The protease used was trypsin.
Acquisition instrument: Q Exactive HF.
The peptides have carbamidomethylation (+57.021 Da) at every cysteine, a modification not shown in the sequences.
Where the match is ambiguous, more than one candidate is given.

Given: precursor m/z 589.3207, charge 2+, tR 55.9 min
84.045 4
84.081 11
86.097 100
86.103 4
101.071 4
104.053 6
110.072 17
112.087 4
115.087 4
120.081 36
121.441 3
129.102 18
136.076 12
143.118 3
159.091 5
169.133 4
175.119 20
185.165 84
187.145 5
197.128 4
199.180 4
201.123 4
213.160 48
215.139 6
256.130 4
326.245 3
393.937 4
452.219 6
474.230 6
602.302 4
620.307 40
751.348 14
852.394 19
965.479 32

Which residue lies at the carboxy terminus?
The residue is lysine (K).

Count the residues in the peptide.
11 residues long.

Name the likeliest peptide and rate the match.
VILTMPASMSK [0.99]

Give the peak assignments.
m/z 84.081: immonium K-NH3
m/z 86.097: immonium L/I
m/z 104.053: immonium M
m/z 129.102: y1-H2O
m/z 185.165: a2
m/z 187.145: internal-LT-CO
m/z 197.128: internal-LT-H2O
m/z 213.160: b2
m/z 215.139: internal-LT
m/z 256.130: internal-PAS
m/z 326.245: b3
m/z 452.219: y4
m/z 602.302: y6-H2O
m/z 620.307: y6
m/z 751.348: y7
m/z 852.394: y8
m/z 965.479: y9

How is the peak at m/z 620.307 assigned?
m/z 620.307 is labelled y6, which refers to the last 6 residues (PASMSK), charge 1+.

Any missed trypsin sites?
No, none.

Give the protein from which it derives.
Cysteine synthase (RSA3_12600, A0A147F5J4, Microbacterium testaceum), residues 91 to 101 (other genes whose proteins hold it: 4).